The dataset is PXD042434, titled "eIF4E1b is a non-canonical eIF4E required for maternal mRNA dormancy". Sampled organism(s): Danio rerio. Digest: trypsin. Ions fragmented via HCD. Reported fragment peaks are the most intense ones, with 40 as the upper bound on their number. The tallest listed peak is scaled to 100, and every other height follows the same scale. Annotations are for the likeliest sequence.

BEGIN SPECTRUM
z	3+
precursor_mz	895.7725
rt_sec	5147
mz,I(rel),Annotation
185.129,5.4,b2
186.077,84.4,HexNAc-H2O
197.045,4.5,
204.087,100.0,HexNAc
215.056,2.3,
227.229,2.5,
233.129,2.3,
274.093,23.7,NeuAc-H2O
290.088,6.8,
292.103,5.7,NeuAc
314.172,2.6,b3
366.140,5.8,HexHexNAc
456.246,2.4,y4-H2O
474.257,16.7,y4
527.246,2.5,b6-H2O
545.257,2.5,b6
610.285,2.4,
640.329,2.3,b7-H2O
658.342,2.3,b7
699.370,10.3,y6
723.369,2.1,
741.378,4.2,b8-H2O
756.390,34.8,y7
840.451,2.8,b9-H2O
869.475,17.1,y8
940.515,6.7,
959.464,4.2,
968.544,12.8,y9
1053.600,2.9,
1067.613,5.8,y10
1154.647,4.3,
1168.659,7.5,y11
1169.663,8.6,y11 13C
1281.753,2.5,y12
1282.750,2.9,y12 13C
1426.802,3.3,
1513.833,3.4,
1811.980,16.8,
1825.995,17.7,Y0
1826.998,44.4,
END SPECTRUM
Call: LAESGSLTVVLGPQPTEK, carrying O-linked sugar of composition HexNAc2Hex1NeuAc1 (+859.307 Da) at an undetermined site [0.90]
Neutral mass: 2684.296 Da